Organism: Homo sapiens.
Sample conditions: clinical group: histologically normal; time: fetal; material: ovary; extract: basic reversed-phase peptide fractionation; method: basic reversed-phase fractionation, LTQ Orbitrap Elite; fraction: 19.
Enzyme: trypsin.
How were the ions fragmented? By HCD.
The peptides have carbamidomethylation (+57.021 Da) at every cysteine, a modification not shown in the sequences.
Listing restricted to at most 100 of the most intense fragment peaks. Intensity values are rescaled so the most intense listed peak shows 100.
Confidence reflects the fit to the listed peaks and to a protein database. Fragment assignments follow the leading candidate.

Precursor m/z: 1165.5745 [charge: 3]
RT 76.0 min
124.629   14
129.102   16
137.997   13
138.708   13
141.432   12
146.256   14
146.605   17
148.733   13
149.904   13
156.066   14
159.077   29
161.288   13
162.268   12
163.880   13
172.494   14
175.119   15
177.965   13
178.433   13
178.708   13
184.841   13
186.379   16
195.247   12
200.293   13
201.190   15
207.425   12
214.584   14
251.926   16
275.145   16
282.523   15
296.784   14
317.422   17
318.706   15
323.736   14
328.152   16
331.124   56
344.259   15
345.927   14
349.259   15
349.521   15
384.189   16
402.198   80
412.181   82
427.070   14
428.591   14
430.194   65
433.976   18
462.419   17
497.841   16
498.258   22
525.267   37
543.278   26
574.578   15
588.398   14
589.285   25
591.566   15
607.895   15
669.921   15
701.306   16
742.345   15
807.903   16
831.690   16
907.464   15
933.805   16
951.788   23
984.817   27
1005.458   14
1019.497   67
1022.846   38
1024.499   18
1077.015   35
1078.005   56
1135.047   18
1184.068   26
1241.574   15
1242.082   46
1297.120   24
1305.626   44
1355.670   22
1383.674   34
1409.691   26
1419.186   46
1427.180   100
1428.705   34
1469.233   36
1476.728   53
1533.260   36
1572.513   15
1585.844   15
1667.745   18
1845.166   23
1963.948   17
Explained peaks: {"b2": 159.08, "y1": 175.12, "b4": 331.12, "a5": 402.20, "b5-H2O": 412.18, "b5": 430.19, "b6-H2O": 525.27, "b6": 543.28, "y4": 589.29, "y5-NH3": 701.31, "y12++": 807.90, "y15++": 1019.50, "y16++": 1077.02, "y18++": 1184.07, "y19++": 1241.57, "y20-NH3++": 1297.12, "y20++": 1305.63, "y22++": 1383.67, "y23++": 1427.18, "y24++": 1476.73, "y25++": 1533.26}
Assignment: SADGVIVSGVKDVDDFFEHERTFLLEYHNR [highly likely, 90%]
Modifications: none; Molecular formula: C156H232N42O50; Calculated monoisotopic mass: 3493.6902 Da; Mass error: +3.3 ppm; Explained intensity: 41%; Cleavages seen: 14 of 29; Neutral mass: 3493.702 Da; Stretches of unproven order: S1-A2, D3-G4, G9-V10, V13-D14, F16-E18, H19-E26, Y27-N29